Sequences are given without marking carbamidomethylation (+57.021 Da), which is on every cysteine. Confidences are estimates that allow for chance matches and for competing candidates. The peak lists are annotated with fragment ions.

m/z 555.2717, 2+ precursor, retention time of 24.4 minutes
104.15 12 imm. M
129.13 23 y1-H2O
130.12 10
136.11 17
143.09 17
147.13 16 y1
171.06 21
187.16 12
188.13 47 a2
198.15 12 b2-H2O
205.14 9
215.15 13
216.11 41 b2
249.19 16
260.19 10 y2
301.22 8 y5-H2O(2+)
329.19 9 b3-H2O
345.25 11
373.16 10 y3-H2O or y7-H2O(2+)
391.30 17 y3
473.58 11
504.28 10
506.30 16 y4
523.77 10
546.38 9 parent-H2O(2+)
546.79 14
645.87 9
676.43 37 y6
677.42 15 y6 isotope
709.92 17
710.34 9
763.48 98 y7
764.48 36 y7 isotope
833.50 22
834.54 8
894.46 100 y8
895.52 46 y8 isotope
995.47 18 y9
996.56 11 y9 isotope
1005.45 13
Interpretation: NTMSGIDMLK, 0.99
Mods: none
Elemental formula: C45H80N12O16S2
Theoretical neutral mass: 1108.5257 Da
Precursor error: +2.9 ppm
Share of listed intensity explained: 70%
Source protein: Homoserine dehydrogenase (Nmar_0696, A9A4A3)
Protein positions: 75-84
Taxon: Nitrosopumilus maritimus
Neutral mass: 1108.529 Da

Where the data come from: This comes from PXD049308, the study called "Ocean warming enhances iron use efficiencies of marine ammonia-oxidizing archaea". Sampled organism(s): Nitrosopumilus maritimus SCM1. Conditions of this sample: strain: SCM1; material: whole cells; medium: trace metal clean medium with 1 mM ammonia. The enzyme used for digestion was trypsin. Instrument of acquisition: Orbitrap Fusion. Expect fragment mass errors of up to 0.5 m/z.